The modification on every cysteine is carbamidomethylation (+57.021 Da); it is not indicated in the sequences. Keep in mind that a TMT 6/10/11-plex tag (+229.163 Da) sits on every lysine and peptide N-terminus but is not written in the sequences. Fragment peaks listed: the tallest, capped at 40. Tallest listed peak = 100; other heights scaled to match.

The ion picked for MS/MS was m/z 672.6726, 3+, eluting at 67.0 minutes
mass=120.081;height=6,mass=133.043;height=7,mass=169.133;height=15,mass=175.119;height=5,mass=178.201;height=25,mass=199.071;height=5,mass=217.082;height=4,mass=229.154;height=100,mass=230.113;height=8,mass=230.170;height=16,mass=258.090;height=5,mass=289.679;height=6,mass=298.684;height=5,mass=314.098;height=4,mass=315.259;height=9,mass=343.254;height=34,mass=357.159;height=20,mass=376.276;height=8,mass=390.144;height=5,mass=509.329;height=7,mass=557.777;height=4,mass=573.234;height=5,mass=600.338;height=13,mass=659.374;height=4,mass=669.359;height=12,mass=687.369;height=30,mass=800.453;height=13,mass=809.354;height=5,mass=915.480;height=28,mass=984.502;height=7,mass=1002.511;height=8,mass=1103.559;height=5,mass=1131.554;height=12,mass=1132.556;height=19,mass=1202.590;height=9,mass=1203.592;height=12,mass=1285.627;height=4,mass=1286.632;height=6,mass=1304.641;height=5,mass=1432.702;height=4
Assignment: LPCSLDSEATQCPVPL, 99%
Modifications: only the fixed ones | Chemical formula: C83[13C]4H143N20[15N]O29S2 | Calculated monoisotopic mass: 2014.9907 Da | Mass error: +2.6 ppm | Intensity explained: 76% | Observed mass: 2014.996 Da | Stretches of unproven order: P2-C3, T10-V14, P15-L16
Peaks accounted for: 229.15 (y2); 343.25 (b1); 600.34 (b3); 687.37 (b4); 800.45 (b5); 915.48 (b6); 1002.51 (b7); 1131.55 (b8); 1202.59 (b9); 669.36 (b4-H2O); 984.50 (b7-H2O); 1285.63 (b10-H2O); 315.26 (a1); 659.37 (a4); 1103.56 (a8); 199.07 (internal SE-H2O); 217.08 (internal SE); 230.11 (internal TQ); 258.09 (internal PC); 357.16 (internal CPV); 390.14 (internal TQC); 573.23 (internal PCSLD); 133.04 (immonium C(cam)); 230.17 (tag ion); 1203.59 (b9 isotope); 1286.63 (b10-H2O isotope)

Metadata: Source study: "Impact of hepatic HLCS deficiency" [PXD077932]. Sample organism: Mus musculus. Recorded for this sample: run type: fraction series; material: liver; genotype: Hlcs floxed; time: 24 h fasted; tmt mix: eGFP-injected control and iCre-injected Hlcs liver knockout; fraction: 13. Digestion of the proteins employed trypsin. Measured on Orbitrap Fusion Lumos (HCD).